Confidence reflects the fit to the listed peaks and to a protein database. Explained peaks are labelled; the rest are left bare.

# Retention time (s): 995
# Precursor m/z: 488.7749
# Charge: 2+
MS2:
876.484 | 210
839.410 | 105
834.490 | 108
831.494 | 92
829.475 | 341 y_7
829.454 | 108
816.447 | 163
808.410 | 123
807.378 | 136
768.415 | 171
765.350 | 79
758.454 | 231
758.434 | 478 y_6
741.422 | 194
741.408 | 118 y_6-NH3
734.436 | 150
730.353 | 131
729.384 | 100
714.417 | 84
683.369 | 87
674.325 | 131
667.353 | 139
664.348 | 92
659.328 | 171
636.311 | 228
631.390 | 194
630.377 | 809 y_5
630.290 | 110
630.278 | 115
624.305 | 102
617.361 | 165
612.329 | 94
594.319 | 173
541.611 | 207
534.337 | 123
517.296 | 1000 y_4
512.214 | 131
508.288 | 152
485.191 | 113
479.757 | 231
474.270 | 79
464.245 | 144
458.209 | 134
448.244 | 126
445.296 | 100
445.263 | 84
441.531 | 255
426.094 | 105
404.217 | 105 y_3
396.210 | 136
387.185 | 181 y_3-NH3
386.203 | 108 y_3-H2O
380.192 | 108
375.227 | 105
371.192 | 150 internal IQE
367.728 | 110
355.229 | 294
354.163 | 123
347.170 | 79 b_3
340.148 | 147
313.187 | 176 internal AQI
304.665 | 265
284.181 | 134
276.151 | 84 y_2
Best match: FAQIIQEK
Reliability: 99%
Other contenders: nothing close
Modifications: none
Formula: C45H73N11O13
Precursor mass error: -3.8 ppm
Cleavages seen: 6 of 7
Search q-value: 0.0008
Protein: A-kinase anchor protein 9 (AKAP9, Q99996)
Protein positions: 2283-2290
Neutral mass: 975.535 Da
Residues whose order the peaks leave open: E7-K8

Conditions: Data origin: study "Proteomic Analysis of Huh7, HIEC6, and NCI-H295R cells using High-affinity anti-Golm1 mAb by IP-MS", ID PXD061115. The analysed material came from Homo sapiens. Conditions of this sample: strain: HIEC-6; treatment: control IgG pull-down; extract: immunoprecipitation. Digest: trypsin. Which instrument? Bruker Daltonics timsTOF series.